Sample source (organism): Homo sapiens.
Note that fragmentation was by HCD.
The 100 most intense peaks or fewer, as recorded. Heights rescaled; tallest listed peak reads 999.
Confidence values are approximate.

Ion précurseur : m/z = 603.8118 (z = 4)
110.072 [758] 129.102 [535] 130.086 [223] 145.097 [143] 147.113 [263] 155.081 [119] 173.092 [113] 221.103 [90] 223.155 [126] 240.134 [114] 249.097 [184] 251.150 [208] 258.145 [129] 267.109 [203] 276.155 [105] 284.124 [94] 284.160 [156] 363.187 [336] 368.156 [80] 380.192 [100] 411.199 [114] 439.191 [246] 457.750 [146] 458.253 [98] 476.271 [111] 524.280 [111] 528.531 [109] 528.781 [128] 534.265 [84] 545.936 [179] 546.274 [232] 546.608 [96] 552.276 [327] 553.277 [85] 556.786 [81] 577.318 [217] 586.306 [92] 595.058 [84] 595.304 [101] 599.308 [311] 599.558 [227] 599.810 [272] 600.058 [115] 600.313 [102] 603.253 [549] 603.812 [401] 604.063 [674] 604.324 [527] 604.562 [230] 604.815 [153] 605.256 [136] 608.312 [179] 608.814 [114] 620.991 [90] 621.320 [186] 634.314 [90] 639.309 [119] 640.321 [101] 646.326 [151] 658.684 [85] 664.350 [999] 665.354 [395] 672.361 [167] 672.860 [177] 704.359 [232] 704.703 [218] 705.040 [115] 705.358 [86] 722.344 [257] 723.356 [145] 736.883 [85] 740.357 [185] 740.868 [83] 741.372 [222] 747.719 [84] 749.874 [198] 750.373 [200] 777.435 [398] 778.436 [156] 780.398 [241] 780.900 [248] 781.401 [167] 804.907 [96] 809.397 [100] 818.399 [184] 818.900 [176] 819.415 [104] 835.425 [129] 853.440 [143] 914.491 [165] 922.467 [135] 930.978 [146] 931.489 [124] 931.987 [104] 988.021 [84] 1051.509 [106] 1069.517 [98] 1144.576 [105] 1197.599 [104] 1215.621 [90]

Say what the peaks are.
immonium H 110.07
y1-H2O 129.10
y1-NH3 130.09
y1 147.11
y3-H2O++ 173.09
int(HL-CO) 223.16
int(EH-H2O) 249.10
int(HL) 251.15
y2-H2O 258.15
int(EH) 267.11
y2 276.16
y3 363.19
int(TEH) 368.16
int(EHL) 380.19
int(ATEH) 439.19
y8++ 457.75
y8++ isotope 458.25
y4 476.27
b15+++ 545.94
b15+++ isotope 546.27
b15+++ 2nd isotope 546.61
y5 577.32
b11++ 599.31
parent-NH3++++ 599.56
parent-NH3++++ isotope 599.81
parent-NH3++++ 2nd isotope 600.06
parent-NH3++++ 3rd isotope 600.31
parent++++ 603.81
parent++++ isotope 604.06
y11++ 608.31
y11++ isotope 608.81
b18+++ 646.33
y6 664.35
y6 isotope 665.35
y12++ 672.36
y12++ isotope 672.86
b14-H2O++ 740.87
b14++ 749.87
b14++ isotope 750.37
y7 777.44
y7 isotope 778.44
b15-H2O++ 809.40
b15++ 818.40
b15++ isotope 818.90
y8 914.49
y16++ 922.47
b10-H2O 1051.51
b10 1069.52
y10 1144.58
y11 1215.62

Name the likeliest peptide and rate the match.
[Carbamyl]-GGARLAEYHAKATEHLSTLSEK
Reliability: firm, 99%
Runners-up: none close

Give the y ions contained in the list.
y1, y2, y3, y4, y5, y6, y7, y8, y10, y11, y12 and y16.

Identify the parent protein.
Apolipoprotein A-I (APOA1, P02647), residues 209 to 230.